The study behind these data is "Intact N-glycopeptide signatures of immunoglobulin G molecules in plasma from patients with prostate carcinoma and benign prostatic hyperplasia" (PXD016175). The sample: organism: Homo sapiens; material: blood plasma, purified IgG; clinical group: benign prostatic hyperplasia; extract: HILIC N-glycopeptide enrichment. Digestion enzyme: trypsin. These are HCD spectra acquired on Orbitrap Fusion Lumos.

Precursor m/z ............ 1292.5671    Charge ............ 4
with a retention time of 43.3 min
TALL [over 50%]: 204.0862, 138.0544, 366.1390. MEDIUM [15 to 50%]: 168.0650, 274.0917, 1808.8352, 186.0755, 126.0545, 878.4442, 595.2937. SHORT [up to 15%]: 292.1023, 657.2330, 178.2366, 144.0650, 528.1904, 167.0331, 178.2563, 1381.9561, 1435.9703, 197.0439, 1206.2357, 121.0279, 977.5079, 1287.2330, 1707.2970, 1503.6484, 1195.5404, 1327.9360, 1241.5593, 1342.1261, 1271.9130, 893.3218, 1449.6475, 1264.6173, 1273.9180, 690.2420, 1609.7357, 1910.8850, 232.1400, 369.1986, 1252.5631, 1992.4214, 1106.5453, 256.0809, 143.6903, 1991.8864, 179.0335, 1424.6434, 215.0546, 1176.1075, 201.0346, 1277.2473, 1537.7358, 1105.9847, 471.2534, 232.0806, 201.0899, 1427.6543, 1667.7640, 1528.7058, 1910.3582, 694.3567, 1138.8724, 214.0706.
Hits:
  SLGNVN(+1751.62)FTVSAEALESQELC(+57.02)GTEVPSVPEHGR picked at isotope +2, probable, 90%
Modifications: an N-glycan of composition HexNAc4Hex4NeuAc1 on N6 and carbamidomethylation on C20; Cleavages seen: 12 of 31; Residues whose order the peaks leave open: S1-V5, N6-V9, S10-E18, G21-T22, P25-S26, P28-E29, G31-R32
Interpreted peaks: 204.09 (ox HexNAc); 138.05 (ox HexNAc fragment); 366.14 (ox HexHexNAc); 168.07 (ox HexNAc-2H2O); 274.09 (ox NeuAc-H2O); 1808.84 (Y1²⁺); 186.08 (ox HexNAc-H2O); 878.44 (y8); 595.29 (y5); 292.10 (ox NeuAc); 657.23 (ox HexHexNAcNeuAc); 144.07 (ox HexNAc fragment); 528.19 (ox Hex2HexNAc); 1381.96 (Y4³⁺); 1435.97 (Y5³⁺); 1206.24 (Y1³⁺); 977.51 (y9); 1707.30 (Y0²⁺); 1327.94 (Y3³⁺); 1241.56 (y23²⁺); 1264.62 (y12); 1273.92 (Y2³⁺); 232.14 (y2); 369.20 (y3); 1106.55 (y10); 1424.64 (y13); 1537.74 (y14); 471.25 (b5); 694.36 (y6)